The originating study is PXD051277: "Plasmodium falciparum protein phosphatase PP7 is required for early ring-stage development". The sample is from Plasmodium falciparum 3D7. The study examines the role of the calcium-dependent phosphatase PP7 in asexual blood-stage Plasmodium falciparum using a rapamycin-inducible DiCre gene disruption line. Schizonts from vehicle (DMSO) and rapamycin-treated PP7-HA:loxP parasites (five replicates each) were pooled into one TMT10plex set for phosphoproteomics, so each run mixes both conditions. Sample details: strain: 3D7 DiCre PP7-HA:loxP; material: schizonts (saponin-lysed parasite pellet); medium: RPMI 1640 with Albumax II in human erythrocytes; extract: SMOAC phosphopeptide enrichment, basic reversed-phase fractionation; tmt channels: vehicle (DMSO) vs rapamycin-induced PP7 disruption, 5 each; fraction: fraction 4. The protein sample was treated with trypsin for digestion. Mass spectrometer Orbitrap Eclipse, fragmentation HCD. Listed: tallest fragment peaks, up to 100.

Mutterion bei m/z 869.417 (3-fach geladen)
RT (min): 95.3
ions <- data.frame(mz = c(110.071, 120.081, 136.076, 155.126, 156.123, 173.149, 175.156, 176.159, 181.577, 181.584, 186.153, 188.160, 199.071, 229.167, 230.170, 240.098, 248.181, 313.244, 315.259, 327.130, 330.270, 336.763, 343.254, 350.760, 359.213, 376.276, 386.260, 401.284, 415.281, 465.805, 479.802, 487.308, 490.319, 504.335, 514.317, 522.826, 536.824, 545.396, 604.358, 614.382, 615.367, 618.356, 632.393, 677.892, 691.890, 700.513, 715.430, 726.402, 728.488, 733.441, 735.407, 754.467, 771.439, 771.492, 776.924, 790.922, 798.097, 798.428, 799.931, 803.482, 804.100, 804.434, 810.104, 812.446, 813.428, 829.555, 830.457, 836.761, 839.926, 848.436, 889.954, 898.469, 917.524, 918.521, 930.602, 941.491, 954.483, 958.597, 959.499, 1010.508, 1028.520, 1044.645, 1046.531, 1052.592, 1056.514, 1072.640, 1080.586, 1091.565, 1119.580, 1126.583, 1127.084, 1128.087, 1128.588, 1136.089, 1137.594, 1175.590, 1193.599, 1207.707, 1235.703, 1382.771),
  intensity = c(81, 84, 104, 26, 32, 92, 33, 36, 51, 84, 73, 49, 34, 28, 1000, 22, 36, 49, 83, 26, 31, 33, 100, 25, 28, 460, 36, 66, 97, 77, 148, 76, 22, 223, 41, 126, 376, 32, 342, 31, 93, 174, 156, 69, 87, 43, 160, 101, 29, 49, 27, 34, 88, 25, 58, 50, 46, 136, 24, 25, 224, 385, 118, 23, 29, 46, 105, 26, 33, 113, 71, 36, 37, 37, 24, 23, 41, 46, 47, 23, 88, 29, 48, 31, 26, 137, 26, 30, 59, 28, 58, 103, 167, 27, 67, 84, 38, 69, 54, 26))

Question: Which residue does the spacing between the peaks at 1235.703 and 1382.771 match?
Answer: With a residue mass of 147.068, phenylalanine (F) matches the gap of 147.068.

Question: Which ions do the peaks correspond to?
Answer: 376.276 (y1 +K[TMT6plex]) | 504.335 (y2 +Q) | 632.393 (y3 +Q) | 343.254 (b1 +[TMT6plex]-I) | 700.513 (b2 +K[TMT6plex]) | 350.760 (b2++) | 829.555 (b3 +E) | 415.281 (b3++) | 958.597 (b4 +E) | 479.802 (b4++) | 1072.640 (b5 +N) | 536.824 (b5++) | 1235.703 (b6 +Y) | 618.356 (b6++) | 1382.771 (b7 +F) | 691.890 (b7++) | 487.308 (y2-NH3) | 614.382 (y3-H2O) | 615.367 (y3-NH3) | 715.430 (y4-H3PO4) | 830.457 (y5-H3PO4) | 959.499 (y6-H3PO4) | 726.402 (b8-H3PO4++) | 790.922 (b9-H3PO4++) | 848.436 (b10-H3PO4++) | 315.259 (a1) | 930.602 (a4) | 1044.645 (a5) | 1207.707 (a6) | 836.761 (precursor-H3PO4+++) | 120.081 (F immonium) | 136.076 (Y immonium) | 230.170 (cleaved tag)

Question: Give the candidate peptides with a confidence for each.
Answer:
- [TMT6plex]-IK[TMT6plex]EENYFS[Phospho]EDT[Phospho]QQK[TMT6plex] 99%

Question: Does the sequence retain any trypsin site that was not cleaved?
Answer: 1 skipped, after K2.

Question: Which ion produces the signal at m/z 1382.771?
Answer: You are looking at b7 at m/z 1382.771, which corresponds to the first 7 residues (IKEENYF), charge 1+.